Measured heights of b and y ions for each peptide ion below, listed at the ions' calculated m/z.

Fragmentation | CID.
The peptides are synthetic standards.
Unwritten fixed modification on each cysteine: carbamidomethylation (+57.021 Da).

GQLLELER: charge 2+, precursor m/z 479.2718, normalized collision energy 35
175.119[0.050] [y1]
186.087[0.400] [b2]
299.171[0.440] [b3]
304.162[0.130] [y2]
386.732[0.060] [y6++]
412.255[0.240] [b4]
417.246[0.230] [y3]
450.761[0.020] [y7++]
541.298[0.120] [b5]
546.288[0.610] [y4]
654.382[0.090] [b6]
659.372[1.000] [y5]
772.456[0.930] [y6]
783.425[0.070] [b7]

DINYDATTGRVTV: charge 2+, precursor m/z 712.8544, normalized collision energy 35
219.134[0.080] [y2]
229.118[0.020] [b2]
343.161[0.090] [b3]
460.246[0.020] [y9++]
474.303[0.010] [y4]
506.225[0.130] [b4]
531.325[0.030] [y5]
541.777[0.020] [y10++]
554.257[0.040] [b10++]
598.799[0.140] [y11++]
603.791[0.610] [b11++]
621.251[0.120] [b5]
632.373[0.270] [y6]
654.315[1.000] [b12++]
655.341[0.140] [y12++]
692.289[0.120] [b6]
733.420[0.150] [y7]
793.336[0.140] [b7]
804.457[0.120] [y8]
894.384[0.030] [b8]
919.484[0.280] [y9]
951.405[0.010] [b9]
1082.548[0.060] [y10]
1107.506[0.030] [b10]
1196.591[0.040] [y11]
1206.575[0.410] [b11]

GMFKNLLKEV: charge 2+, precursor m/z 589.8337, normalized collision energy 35
189.069[0.020] [b2]
247.129[0.040] [y2]
336.138[0.040] [b3]
358.221[0.020] [y6++]
375.224[0.190] [y3]
422.269[0.030] [y7++]
464.233[0.020] [b4]
466.773[0.030] [b8++]
488.308[0.080] [y4]
495.803[0.240] [y8++]
531.294[1.000] [b9++]
561.323[0.060] [y9++]
578.276[0.030] [b5]
601.392[0.020] [y5]
691.360[0.130] [b6]
715.435[0.110] [y6]
804.444[0.490] [b7]
843.530[0.070] [y7]
932.539[0.280] [b8]
990.598[0.060] [y8]

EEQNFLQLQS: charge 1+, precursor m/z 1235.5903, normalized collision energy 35
475.251[0.040] [y4]
501.194[0.030] [b4]
588.335[0.060] [y5]
648.262[0.060] [b5]
761.346[0.220] [b6]
889.405[0.310] [b7]
977.505[0.090] [y8]
1002.489[0.970] [b8]
1130.548[1.000] [b9]

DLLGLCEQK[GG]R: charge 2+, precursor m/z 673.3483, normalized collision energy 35
229.118[0.120] [b2]
342.202[0.070] [b3]
399.224[0.220] [b4]
417.257[0.180] [y2]
417.698[0.060] [y5++]
474.240[0.080] [y6++]
502.751[0.390] [y7++]
512.308[0.160] [b5]
545.315[0.230] [y3]
559.293[1.000] [y8++]
586.292[0.010] [b9++]
615.835[0.540] [y9++]
801.381[0.040] [b7]
834.389[0.780] [y5]
929.440[0.030] [b8]
947.473[0.170] [y6]
1004.494[0.650] [y7]
1117.578[0.050] [y8]
1171.578[0.090] [b9]

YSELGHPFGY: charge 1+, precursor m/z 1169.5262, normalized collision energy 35
386.171[0.010] [y3]
483.224[0.130] [y4]
620.283[0.030] [y5]
677.304[0.080] [y6]
687.310[1.000] [b6]
784.362[0.040] [b7]
790.388[0.120] [y7]
919.431[0.040] [y8]
931.431[0.230] [b8]
988.452[0.290] [b9]
1006.463[0.050] [y9]

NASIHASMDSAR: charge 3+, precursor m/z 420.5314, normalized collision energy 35
186.087[0.090] [b2]
290.131[0.010] [y5++]
333.188[0.050] [y3]
369.166[0.030] [y7++]
386.203[0.050] [b4]
437.695[0.030] [y8++]
448.215[0.070] [y4]
494.237[0.150] [y9++]
537.753[1.000] [y10++]
573.272[0.140] [y11++]
579.255[0.050] [y5]
666.288[0.020] [y6]
737.325[0.010] [y7]

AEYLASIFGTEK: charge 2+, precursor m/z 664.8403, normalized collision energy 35
201.087[0.090] [b2]
276.155[0.120] [y2]
347.692[0.010] [y6++]
364.150[0.460] [b3]
377.203[0.160] [y3]
391.208[0.020] [y7++]
426.727[0.160] [y8++]
434.225[0.480] [y4]
477.234[0.320] [b4]
483.269[0.020] [y9++]
548.271[0.610] [b5]
564.800[0.370] [y10++]
581.293[0.780] [y5]
629.322[0.090] [y11++]
635.304[0.160] [b6]
694.377[0.210] [y6]
748.388[0.200] [b7]
781.409[1.000] [y7]
852.446[0.880] [y8]
895.456[0.130] [b8]
952.477[0.100] [b9]
965.530[0.270] [y9]
1053.525[0.030] [b10]
1128.594[0.240] [y10]
1182.568[0.030] [b11]